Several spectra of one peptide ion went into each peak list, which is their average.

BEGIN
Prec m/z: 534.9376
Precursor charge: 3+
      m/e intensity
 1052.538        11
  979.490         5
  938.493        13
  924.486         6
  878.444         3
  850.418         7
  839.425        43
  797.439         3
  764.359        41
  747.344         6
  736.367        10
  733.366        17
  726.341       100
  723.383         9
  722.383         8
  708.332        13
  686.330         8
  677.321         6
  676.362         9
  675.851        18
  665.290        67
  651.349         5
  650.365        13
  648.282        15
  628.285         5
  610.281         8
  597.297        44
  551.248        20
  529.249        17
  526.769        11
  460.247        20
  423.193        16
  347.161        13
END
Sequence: HN(deam)GLQNVIEHLDGR (0.99)
Elemental formula: C67H107N23O23; Intensity explained: 85%; Taxon: Zea mays; Residues whose order the peaks leave open: G3-L4, G13-R14
Labelled peaks: y3 347.161, b4 423.193, y4 460.247, y9++ 526.769, prec-NH3+++ 529.249, b5 551.248, y5 597.297, b6 665.290, y12++ 675.851, y12++ 13C 676.362, b12-H2O++ 677.321, b12++ 686.330, y6-H2O 708.332, y6 726.341, y13++ 733.366, a7 736.367, b7-NH3 747.344, b7 764.359, y7 839.425, y8 938.493, y9 1052.538

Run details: The specimen is from Zea mays. The technique used to fragment the peptides was CID.